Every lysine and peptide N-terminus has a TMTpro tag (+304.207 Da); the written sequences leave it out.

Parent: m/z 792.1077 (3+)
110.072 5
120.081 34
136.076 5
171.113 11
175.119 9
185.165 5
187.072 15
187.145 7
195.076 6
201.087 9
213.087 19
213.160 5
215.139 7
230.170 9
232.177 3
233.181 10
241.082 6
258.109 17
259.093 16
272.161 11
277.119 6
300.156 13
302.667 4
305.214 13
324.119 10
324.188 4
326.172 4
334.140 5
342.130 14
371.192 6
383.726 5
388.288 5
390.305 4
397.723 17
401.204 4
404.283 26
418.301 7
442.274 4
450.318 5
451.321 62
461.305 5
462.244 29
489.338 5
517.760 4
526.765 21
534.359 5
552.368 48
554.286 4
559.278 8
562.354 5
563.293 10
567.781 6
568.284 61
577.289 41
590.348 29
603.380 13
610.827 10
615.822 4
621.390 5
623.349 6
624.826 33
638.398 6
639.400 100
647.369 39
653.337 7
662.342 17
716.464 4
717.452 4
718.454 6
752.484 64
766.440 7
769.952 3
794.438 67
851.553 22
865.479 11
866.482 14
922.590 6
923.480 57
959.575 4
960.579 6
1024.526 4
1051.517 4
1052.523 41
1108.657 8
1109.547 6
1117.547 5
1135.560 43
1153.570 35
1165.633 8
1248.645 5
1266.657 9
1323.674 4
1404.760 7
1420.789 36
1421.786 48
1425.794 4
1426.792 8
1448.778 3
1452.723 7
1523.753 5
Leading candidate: VGEGFEETLGEAVISTK
Probability: 50%
Lower-ranked matches: VGEGFEETLGEAVLSTK (50%)
The sequence fits with Ile and with Leu.
Observed mass: 2373.301 Da
Fragment ions, taking the likeliest candidate: 120.081 is immonium F, 171.113 is int LG, 185.165 is int VI-CO, 187.072 is int GE, 187.145 is int TL-CO, 201.087 is int EA, 213.160 is int VI, 215.139 is int TL, 241.082 is int EE-H2O, 258.109 is int GEA, 259.093 is int EE, 272.161 is int TLG, 277.119 is int FE, 300.156 is int LGE, 305.214 is intact tag, 334.140 is int EGF, 371.192 is int LGEA, 401.204 is int ETLG, 404.283 is b1, 451.321 is y1, 461.305 is b2, 534.359 is y2-H2O, 552.368 is y2, 562.354 is a3, 590.348 is b3, 621.390 is y3-H2O, 639.400 is y3, 647.369 is b4, 752.484 is y4, 766.440 is a5, 794.438 is b5, 851.553 is y5, 922.590 is y6, 923.480 is b6, 1024.526 is a7, 1052.523 is b7, 1108.657 is y8, 1135.560 is b8-H2O, 1153.570 is b8, 1248.645 is b9-H2O, 1266.657 is b9, 1323.674 is b10, 1452.723 is b11, 1523.753 is b12
Looks chimeric with: LALDIEIATYR, charge 2, m/z 791.47; its peaks: 175.119 is y1, 489.338 is b2, 623.349 is y5, 717.452 is b4, 865.479 is y7, 959.575 is b6

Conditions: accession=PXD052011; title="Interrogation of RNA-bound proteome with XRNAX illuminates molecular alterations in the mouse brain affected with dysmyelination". The sample derives from Mus musculus. The sample: material: whole brain. The protein sample was treated with trypsin for digestion. Note that the data were acquired on Q Exactive HF-X with HCD fragmentation.